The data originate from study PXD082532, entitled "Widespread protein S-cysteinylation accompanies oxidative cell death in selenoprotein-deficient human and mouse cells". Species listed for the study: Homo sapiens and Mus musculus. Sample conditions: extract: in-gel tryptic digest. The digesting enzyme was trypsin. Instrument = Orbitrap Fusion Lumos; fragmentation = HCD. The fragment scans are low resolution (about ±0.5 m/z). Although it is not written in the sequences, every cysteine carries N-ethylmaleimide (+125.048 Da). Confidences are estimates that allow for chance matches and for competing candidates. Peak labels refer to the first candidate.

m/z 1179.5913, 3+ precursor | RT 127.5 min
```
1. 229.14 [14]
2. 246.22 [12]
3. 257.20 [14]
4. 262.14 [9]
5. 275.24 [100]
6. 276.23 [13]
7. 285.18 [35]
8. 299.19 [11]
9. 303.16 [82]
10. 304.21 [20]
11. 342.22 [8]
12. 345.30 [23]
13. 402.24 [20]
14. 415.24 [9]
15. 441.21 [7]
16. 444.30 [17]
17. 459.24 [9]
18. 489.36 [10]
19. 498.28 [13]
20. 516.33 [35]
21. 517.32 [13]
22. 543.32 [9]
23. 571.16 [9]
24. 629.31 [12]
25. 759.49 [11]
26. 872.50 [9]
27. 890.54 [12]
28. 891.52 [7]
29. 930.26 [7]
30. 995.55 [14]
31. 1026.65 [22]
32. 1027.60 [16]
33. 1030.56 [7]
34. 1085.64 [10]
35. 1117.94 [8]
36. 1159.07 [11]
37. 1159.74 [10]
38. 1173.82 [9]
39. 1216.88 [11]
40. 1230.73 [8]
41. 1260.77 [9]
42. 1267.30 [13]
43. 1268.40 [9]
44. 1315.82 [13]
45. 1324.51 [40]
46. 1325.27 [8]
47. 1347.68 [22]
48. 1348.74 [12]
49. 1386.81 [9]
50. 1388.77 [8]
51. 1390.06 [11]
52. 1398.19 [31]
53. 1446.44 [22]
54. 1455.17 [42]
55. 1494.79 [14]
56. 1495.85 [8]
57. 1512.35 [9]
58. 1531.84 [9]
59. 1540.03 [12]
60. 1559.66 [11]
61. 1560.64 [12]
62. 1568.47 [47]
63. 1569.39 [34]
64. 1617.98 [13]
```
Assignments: y2 = 246.22, y3 = 345.30, y4 = 444.30, y5 = 543.32, y7 = 759.49, y8 = 872.50, y10 = 1026.65, y12 = 1260.77, y13 = 1347.68, y14 = 1494.79, y19^2 = 1030.56, y21^2 = 1159.07, y22^2 = 1216.88, y23^2 = 1267.30, y24^2 = 1324.51, y26^2 = 1455.17, y28^2 = 1540.03, y29^2 = 1568.47, y30^2 = 1617.98, b2 = 303.16, b3 = 402.24, b4 = 459.24, b5 = 516.33, b6 = 629.31, b8 = 890.54, b25^2 = 1390.06, y2-17 = 229.14, y20-18^2 = 1085.64, y25-18^2 = 1388.77, b2-18 = 285.18, b4-18 = 441.21, b5-18 = 498.28, a2 = 275.24, b5+i = 517.32, b8+i = 891.52, y10+i = 1027.60, y13+i = 1348.74, y14+i = 1495.85
Call: [+42.0106]-LFVGGLNFNTDEQALEDHFSSFGPISEVVVVK
Confidence in the match: fairly confident, 85%
Mods: acetylation on the N-terminus | Intensity explained: 70% | Bonds covered: 20 of 31 | Observed mass: 3535.752 Da | Order not shown by the fragments: L1-F2, N7-F8, E12-Q13, A14-H18, S21-F22, G23-P24, S26-E27, V31-K32